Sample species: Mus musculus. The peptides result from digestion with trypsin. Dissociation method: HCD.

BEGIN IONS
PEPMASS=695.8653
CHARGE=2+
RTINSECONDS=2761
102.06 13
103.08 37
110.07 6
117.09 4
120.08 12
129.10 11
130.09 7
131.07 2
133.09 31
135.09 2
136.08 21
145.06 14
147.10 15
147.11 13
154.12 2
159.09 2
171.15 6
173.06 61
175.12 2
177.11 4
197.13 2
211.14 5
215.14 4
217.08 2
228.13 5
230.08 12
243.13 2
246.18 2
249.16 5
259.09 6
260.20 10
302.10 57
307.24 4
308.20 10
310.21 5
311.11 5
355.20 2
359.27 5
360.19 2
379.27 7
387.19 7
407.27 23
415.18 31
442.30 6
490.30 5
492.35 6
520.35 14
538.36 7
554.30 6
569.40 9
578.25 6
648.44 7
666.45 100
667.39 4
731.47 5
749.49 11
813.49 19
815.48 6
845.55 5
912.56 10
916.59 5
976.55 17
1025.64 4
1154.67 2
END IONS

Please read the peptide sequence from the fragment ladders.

The precursor's neutral mass is 1389.716 Da, given m/z 695.8653 and charge 2+.

From the C-terminus, the y series, with water plus one proton (19.018) as its origin:
y1 147.11: +128.09 = K
y2 260.20: +113.09 = L/I
y3 359.27: +99.07 = V
y5 569.40: +210.13 = perhaps L/I + P (order unknown)
y6 666.45: +97.05 = P
y7 813.49: +147.04 = M(+15.99)
y8 976.55: +163.06 = Y
Interval from the last y ion to the full peptide (MH+): 414.17 = a stretch that the mass alone does not identify

b-ion ladder, read starting at the N-terminus, from a single proton (1.007):
b? 173.06: +172.05 = perhaps D + G (order unknown)
b? 302.10: +129.04 = E
b? 415.18: +113.08 = L/I
b? 578.25: +163.07 = Y

So far the sequence reads <gap 172.05>ELYM(+15.99)P<gap 210.13>VLK, with masses in place of the unread parts. Any L could be I.

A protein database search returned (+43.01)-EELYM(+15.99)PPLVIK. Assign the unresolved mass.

The gap of 172.05 is (+43.01)-E, calculated 172.048.
The gap of 210.13 is PL, calculated 210.137.
Whole peptide: calculated 1389.721 Da, measured 1389.716.

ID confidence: 0.90
Ions assigned: 666.45 [y6] | 173.06 [b1] | 302.10 [b2] | 415.18 [b3] | 407.27 [int PPLV] | 136.08 [Y immonium] | 813.49 [y7] | 976.55 [y8] | 145.06 [a1] | 520.35 [int PPLVI] | 147.11 [y1] | 102.06 [E immonium] | 749.49 [y7-CH4SO] | 129.10 [y1-H2O] | 912.56 [y8-CH4SO] | 260.20 [y2] | 308.20 [int PPL] | 569.40 [y5] | 387.19 [a3] | 130.09 [y1-NH3] | 578.25 [b4] | 359.27 [y3] | 211.14 [int PL] | 310.21 [int PLV] | 311.11 [int YM(+15.99)] | 215.14 [int EL-CO] | 1025.64 [y9-CH4SO] | 243.13 [int EL]